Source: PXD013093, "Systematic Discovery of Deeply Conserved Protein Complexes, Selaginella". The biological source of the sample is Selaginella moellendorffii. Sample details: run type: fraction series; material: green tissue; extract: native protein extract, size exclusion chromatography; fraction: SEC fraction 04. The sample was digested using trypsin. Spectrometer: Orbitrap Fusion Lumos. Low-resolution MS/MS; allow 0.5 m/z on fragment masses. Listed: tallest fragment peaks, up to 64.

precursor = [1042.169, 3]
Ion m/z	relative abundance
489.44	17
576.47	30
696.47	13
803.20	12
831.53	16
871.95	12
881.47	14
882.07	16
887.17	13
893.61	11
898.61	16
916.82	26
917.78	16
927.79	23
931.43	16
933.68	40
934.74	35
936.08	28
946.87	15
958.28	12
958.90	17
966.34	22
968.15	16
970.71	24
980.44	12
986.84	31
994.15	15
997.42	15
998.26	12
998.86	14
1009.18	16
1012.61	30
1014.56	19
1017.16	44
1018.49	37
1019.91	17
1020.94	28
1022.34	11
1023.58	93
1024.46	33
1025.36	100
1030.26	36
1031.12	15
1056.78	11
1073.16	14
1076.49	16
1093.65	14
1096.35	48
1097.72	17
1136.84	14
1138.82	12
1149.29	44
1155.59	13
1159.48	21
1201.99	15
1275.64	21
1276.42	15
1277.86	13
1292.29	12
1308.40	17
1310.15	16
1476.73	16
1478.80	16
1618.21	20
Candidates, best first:
1) NFAGEAEDVPIFSTSLAYGVYM(+15.99)AVSSNLR	probable, 90%
Modifications: oxidation on M22 | Elemental formula: C139H210N34O46S | Explained intensity: 15% | Bonds covered: 7 of 28 | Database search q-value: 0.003 | Order not shown by the fragments: N1-V9, P10-T14, S15-G19, M22-V24, S26-R29
Interpreted peaks:
- y4, 489.44
- y5, 576.47
- y8, 893.61
- y9, 1056.78
- y10, 1155.59
- y20 2+, 1096.35
- b9, 933.68
- b14, 1478.80
- b10-H2O, 1012.61